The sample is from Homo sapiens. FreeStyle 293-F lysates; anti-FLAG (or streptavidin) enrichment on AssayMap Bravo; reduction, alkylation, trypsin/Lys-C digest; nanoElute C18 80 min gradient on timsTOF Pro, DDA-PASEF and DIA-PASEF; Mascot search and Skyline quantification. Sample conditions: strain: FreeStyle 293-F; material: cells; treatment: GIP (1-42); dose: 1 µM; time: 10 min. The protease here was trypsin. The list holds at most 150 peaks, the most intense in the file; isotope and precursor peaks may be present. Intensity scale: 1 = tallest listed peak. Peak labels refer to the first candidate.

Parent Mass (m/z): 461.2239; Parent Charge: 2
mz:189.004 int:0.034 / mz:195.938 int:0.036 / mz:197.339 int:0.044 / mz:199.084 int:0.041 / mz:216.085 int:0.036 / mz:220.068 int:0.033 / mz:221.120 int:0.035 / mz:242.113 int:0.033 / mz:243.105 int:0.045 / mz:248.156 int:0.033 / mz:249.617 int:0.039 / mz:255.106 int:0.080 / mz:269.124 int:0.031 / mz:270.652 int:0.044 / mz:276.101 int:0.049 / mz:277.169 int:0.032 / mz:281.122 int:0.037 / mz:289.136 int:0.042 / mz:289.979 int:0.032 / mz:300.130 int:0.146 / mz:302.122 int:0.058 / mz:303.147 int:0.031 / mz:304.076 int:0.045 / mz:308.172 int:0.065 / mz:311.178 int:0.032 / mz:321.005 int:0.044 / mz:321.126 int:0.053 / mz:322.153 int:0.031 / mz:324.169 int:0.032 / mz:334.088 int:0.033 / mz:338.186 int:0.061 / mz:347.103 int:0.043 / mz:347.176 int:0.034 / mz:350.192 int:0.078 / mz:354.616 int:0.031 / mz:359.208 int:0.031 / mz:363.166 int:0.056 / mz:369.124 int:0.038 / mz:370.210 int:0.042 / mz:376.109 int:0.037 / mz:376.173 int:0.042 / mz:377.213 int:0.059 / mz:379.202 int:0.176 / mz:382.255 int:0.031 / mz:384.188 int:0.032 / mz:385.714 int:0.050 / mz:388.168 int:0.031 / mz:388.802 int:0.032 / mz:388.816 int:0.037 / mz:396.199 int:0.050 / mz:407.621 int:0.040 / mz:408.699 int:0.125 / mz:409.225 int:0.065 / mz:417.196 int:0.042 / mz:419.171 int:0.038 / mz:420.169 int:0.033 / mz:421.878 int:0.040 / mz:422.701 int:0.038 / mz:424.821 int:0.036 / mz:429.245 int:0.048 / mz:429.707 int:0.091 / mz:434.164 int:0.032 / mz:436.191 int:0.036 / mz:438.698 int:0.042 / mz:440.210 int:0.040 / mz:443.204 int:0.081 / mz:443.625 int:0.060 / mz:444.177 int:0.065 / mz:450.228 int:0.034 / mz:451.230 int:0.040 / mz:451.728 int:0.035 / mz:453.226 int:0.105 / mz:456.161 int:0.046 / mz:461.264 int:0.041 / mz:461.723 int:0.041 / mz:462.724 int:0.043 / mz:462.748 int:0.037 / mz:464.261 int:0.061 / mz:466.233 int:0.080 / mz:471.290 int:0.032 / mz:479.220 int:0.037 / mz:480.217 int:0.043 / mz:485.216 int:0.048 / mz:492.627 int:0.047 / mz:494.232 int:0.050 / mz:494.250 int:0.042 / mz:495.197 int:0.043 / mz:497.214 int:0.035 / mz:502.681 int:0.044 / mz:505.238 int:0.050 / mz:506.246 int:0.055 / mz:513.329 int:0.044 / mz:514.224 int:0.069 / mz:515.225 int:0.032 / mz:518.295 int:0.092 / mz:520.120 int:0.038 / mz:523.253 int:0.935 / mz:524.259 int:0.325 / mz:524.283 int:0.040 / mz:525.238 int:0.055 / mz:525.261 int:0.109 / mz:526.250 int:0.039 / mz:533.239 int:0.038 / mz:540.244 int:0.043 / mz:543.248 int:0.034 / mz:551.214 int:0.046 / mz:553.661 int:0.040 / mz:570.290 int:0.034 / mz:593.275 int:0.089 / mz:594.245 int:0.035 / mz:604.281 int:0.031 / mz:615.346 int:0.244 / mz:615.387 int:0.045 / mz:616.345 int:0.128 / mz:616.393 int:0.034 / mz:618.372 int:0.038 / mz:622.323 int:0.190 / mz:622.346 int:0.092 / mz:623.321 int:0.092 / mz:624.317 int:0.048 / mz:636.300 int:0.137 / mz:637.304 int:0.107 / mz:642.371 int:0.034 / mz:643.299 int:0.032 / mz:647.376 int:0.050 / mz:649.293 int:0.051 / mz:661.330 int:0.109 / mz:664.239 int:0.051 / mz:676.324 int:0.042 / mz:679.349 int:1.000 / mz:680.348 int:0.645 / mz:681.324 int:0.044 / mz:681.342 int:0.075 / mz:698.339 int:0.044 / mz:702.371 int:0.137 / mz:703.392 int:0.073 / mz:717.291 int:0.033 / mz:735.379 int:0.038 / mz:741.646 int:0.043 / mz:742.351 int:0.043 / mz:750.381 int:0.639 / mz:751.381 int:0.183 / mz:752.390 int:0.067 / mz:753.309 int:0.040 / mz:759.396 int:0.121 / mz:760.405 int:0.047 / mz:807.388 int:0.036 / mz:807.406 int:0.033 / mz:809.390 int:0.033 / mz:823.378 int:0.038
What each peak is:
| m/z | ion |
|---|---|
| 379.202 | y3+ |
| 466.233 | y4+ |
| 523.253 | y5+ |
| 622.323 | y6+ |
| 679.349 | y7+ |
| 750.381 | y8+ |
| 807.406 | y9+ |
| 243.105 | b3+ |
| 300.130 | b4+ |
| 543.248 | b7+ |
| 505.238 | y5-H2O+ |
| 303.147 | y6-NH3++ |
| 661.330 | y7-H2O+ |
| 525.238 | b7-H2O+ |
| 276.101 | internal GSM |
| 524.259 | y5+ isotope |
| 525.261 | y5+ 2nd isotope |
| 623.321 | y6+ isotope |
| 680.348 | y7+ isotope |
| 751.381 | y8+ isotope |
| 752.390 | y8+ 2nd isotope |
Proposed peptide: (+57.02)-GGAGVGSMTK
Certainty: fair
Alternatives: none found
Measured neutral mass: 920.433 Da